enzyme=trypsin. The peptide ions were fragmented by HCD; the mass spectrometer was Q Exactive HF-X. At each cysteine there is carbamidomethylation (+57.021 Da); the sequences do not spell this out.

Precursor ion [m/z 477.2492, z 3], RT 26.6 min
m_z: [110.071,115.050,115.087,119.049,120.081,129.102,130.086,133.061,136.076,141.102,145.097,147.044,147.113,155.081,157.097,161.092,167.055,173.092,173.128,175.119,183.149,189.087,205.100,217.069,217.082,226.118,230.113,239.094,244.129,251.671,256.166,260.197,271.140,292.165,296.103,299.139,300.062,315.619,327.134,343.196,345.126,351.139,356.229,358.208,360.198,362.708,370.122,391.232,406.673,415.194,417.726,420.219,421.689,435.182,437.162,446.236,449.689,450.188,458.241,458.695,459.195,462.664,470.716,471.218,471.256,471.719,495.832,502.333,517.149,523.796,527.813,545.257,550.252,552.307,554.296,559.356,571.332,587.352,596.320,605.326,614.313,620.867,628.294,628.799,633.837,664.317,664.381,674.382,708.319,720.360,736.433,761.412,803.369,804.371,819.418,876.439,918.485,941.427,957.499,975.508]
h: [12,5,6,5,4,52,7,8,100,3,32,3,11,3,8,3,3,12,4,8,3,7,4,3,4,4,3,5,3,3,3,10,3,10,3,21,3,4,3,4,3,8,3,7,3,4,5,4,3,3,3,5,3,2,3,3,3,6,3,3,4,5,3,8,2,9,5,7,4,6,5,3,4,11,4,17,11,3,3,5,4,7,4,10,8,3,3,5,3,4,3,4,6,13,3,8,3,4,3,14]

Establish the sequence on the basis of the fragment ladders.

For precursor m/z 477.2492 and charge 3+: neutral mass 1428.726 Da.

y ladder, read from the C-terminal end, beginning with water plus a proton (19.018):
y1 147.113: +128.095 = K
y2 260.197: +113.084 = L/I
y? 502.333: +242.136 = tentatively E + L/I, or K + N, order unknown
y? 559.356: +57.023 = G
y? 674.382: +115.026 = D
y? 761.412: +87.030 = S
y? 876.439: +115.027 = D
y? 975.508: +99.069 = V
Subtracting the last y ion from MH+: 454.23 = a stretch that the mass alone does not identify

We read the b series from the N-terminus, starting from a proton (1.007):
b2 327.134: +326.127 = a mass that would fit Y + Y
b4 554.296: +227.162 = tentatively K + V, order unknown

Joining the ladders at b 327.134 and y 975.508: 128.10 = K

Putting the steps together: [326.127 Da]KVDSDG[242.136 Da]LK. This is not a full sequence. Each L may be isoleucine.

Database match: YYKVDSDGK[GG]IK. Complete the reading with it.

326.127: YY, 326.127 by calculation
242.136: K[GG], 242.138 by calculation
Calculated mass 1428.725 Da; observed 1428.726 Da.

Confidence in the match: 99%
Peak annotations:
- 147.113: y1
- 260.197: y2
- 502.333: y3
- 251.671: y3^2+
- 559.356: y4
- 674.382: y5
- 761.412: y6
- 876.439: y7
- 975.508: y8
- 552.307: y9^2+
- 633.837: y10^2+
- 327.134: b2
- 554.296: b4
- 129.102: y1-H2O
- 130.086: y1-NH3
- 957.499: y8-H2O
- 299.139: a2
- 343.196: int. KVD
- 391.232: int. YKV
- 415.194: int. DGK[GG]
- 136.076: Imm-Y